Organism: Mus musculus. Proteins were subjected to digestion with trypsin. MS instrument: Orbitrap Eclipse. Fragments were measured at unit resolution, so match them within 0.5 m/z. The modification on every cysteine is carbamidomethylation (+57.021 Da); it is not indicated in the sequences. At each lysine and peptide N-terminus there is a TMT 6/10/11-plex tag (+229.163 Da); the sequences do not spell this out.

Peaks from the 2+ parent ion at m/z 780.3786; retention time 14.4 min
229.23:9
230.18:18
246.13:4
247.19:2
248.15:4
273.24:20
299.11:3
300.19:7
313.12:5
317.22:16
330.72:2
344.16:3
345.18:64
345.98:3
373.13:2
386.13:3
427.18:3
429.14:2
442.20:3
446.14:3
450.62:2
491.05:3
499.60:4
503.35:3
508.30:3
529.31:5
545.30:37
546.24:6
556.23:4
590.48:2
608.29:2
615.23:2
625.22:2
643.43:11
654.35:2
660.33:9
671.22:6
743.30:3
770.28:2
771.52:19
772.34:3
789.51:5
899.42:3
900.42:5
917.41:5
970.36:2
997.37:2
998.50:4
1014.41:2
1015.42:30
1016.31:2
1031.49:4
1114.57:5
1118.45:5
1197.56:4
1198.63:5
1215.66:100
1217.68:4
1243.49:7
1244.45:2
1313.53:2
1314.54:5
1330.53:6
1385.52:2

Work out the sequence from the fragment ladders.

Given a precursor m/z of 780.3786 and a charge of 2+, the neutral mass equals 1558.743 Da.

Starting from water plus a proton (19.018), the y series reads from the C-terminus:
y2 246.13: +227.11 = tentatively A + R, or L/I + N, or Q + V, order unknown
y4 446.14: +200.01 = tentatively A + E, or L/I + S, or T + V, order unknown
y5 545.30: +99.16 = V
y6 660.33: +115.03 = D
y7 789.51: +129.18 = E
y8 917.41: +127.90 = Q
y9 1031.49: +114.08 = N
y10 1118.45: +86.96 = S
y11 1215.66: +97.21 = P
The whole peptide (MH+) lies 344.09 above the last y ion, matching D with the terminal +229.16

b series, N-terminal residue first, counted from a proton (1.007):
b1 345.18: +344.17 = D with the terminal +229.16
b2 442.20: +97.02 = P
b3 529.31: +87.11 = S
b4 643.43: +114.12 = N
b ion 1015.42: +371.99 = a gap consistent with W + W
b ion 1114.57: +99.15 = V
b ion 1243.49: +128.92 = E
b ion 1314.54: +71.05 = A
b ion 1385.52: +70.98 = A
Gap between the last b ion and the whole peptide (MH+, less water): 156.22 = R

Result: DPSNQEDVEAAR, 1558.743 Da (calculated).

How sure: secure, 99%
Explained peaks:
229.23  y2-NH3
246.13  y2
299.11  y3-H2O
300.19  y3-NH3
317.22  y3 or a1
330.72  y6^2
345.18  b1
429.14  y4-NH3
442.20  b2
446.14  y4
529.31  b3
545.30  y5
546.24  y5 iso1
608.29  y11^2
615.23  a4
625.22  b4-H2O
643.43  b4
660.33  y6
743.30  a5
789.51  y7
899.42  y8-H2O
917.41  y8
997.37  b7-H2O
998.50  b7-NH3
1014.41  y9-NH3
1015.42  b7
1016.31  b7 iso1
1031.49  y9
1114.57  b8
1118.45  y10
1197.56  y11-H2O
1198.63  y11-NH3
1215.66  y11
1243.49  b9
1244.45  b9 iso1
1314.54  b10
1385.52  b11